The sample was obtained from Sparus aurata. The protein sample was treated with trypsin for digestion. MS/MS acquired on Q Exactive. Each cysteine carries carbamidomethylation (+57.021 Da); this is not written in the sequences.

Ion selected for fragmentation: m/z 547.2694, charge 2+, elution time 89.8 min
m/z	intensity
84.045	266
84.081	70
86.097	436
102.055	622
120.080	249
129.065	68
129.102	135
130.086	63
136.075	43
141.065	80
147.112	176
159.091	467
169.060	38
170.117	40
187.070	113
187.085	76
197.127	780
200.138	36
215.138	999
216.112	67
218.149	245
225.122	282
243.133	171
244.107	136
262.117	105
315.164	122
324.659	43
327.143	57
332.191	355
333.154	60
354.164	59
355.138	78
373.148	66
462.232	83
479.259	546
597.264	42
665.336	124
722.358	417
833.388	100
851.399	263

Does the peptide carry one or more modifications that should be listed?
No modifications to list.

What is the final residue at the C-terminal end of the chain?
Lysine, K.

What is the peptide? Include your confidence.
ELEGWFNAK - confident

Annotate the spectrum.
immonium E-H2O = 84.045 | immonium K-NH3 = 84.081 | immonium L/I = 86.097 | a1 = 102.055 | immonium F = 120.080 | y1-H2O = 129.102 | y1-NH3 = 130.086 | y1 = 147.112 | immonium W = 159.091 | int(EG-H2O) = 169.060 | int(EG) = 187.070 | y2-H2O = 200.138 | a2 = 215.138 | int(GW-CO) = 216.112 | y2 = 218.149 | b2-H2O = 225.122 | b2 = 243.133 | int(GW) = 244.107 | int(FN) = 262.117 | y3-NH3 = 315.164 | y5-NH3 2+ = 324.659 | y3 = 332.191 | int(FNA) = 333.154 | b3-H2O = 354.164 | int(EGW-H2O) = 355.138 | int(EGW) = 373.148 | y4-NH3 = 462.232 | y4 = 479.259 | b5-H2O = 597.264 | y5 = 665.336 | y6 = 722.358 | y7-H2O = 833.388 | y7 = 851.399

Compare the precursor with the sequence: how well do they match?
The m/z calculates to 547.2693, so the error is +0.2 ppm.

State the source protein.
Keratin, type I cytoskeletal 13-like (LOC115575999, A0A671WEC4), residues 285 to 293.

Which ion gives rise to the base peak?
The peak at m/z 215.138 is a2: the first 2 residues (EL), charge 1+, minus CO.

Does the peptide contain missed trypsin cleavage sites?
Count: 0.